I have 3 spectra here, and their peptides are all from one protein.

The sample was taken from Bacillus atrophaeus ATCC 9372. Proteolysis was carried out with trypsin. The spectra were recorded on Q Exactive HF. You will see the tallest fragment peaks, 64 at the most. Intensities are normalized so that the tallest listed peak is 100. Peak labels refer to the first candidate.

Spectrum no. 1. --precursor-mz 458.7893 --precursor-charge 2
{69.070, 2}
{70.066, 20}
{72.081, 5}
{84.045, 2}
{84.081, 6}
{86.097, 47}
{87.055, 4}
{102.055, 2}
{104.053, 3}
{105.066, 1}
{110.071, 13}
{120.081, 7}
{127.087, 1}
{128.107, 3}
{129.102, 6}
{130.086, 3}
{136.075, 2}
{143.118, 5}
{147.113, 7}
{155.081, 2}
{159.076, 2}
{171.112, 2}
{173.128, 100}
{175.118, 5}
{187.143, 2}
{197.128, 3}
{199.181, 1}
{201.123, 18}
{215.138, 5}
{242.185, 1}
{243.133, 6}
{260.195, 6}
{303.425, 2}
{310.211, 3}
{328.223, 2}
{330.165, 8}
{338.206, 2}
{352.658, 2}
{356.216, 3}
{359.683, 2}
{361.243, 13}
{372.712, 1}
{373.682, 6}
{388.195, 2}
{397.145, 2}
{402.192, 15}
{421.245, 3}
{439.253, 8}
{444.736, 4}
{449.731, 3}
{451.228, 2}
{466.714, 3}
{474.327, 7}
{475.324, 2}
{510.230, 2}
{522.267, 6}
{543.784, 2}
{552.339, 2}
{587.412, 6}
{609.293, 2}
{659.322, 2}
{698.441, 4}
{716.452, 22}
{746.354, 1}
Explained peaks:
ion	m/z
y1 +K	147.113
y2 +L	260.195
y3 +T	361.243
y4 +I	474.327
y5 +I	587.412
y6 +E	716.452
b2 +SI	201.123
b3 +E	330.165
y1-H2O	129.102
y1-NH3	130.086
y2-H2O	242.185
y6-H2O	698.441
a2	173.128
internal-IT-CO	187.143
internal-IT-H2O	197.128
internal-IT	215.138
internal-IE	243.133
internal-IIT-H2O	310.211
internal-IIT	328.223
internal-IEI-H2O	338.206
internal-IEI	356.216
E-H2O immonium	84.045
K-NH3 immonium	84.081
L/I immonium	86.097
E immonium	102.055
Likeliest peptide: SIEIITLK
Match confidence: 0.99
Other candidates: none close

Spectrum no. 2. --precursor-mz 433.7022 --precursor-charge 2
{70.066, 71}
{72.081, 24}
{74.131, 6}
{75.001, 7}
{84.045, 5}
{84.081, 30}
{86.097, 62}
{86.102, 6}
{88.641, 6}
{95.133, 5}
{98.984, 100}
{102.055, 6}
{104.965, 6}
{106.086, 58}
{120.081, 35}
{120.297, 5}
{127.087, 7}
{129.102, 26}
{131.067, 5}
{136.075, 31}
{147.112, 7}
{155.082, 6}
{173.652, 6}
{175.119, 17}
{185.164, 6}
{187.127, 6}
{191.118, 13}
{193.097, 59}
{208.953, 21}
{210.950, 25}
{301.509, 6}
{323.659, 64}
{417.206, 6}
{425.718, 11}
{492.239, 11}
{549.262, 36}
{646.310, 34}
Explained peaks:
ion	m/z
y1 +R	175.119
y3 +WM	492.239
y4 +G	549.262
y5 +P	646.310
y5++	323.659
a2	193.097
P immonium	70.066
Y immonium	136.075
Likeliest peptide: GYPGWMR
Match confidence: 0.98
Other candidates: none close

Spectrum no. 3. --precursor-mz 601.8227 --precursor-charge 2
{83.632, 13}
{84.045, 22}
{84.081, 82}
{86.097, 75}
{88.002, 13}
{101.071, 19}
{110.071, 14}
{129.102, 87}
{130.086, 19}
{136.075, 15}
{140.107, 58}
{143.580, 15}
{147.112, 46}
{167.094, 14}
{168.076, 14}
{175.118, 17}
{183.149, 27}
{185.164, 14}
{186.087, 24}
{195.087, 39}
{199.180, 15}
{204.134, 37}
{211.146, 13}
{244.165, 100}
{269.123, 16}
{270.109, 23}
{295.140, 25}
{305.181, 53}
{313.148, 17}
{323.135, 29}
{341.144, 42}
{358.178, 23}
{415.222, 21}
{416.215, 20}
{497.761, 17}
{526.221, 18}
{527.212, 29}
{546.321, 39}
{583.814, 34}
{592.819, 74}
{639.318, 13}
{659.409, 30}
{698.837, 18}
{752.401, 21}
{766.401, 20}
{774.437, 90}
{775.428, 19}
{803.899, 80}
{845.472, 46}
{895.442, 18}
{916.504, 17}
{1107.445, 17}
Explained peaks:
ion	m/z
y1 +K	147.112
y2 +G	204.134
y3 +T	305.181
y5 +IQ	546.321
y6 +I	659.409
y7 +D	774.437
y8 +A	845.472
y9 +A	916.504
b2 +QG	186.087
y1-H2O	129.102
y1-NH3	130.086
y4-NH3	416.215
b2-H2O	168.076
b3-H2O	269.123
b3-NH3	270.109
b4-NH3	341.144
b6-H2O	526.221
b6-NH3	527.212
b8-H2O	752.401
a1	101.071
precursor-H2O++	592.819
Q-NH3 immonium	84.045
K-NH3 immonium	84.081
L/I immonium	86.097
Likeliest peptide: QGTAADIIQTGK
Match confidence: 0.99
Other candidates: none close

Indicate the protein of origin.
Cell wall endopeptidase (BATR1942_04180, A0ABN3Z7I6).

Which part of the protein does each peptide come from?
GYPGWMR (89-95), QGTAADIIQTGK (170-181), SIEIITLK (272-279).

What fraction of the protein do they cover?
covered=27; length=296 residues; coverage=9%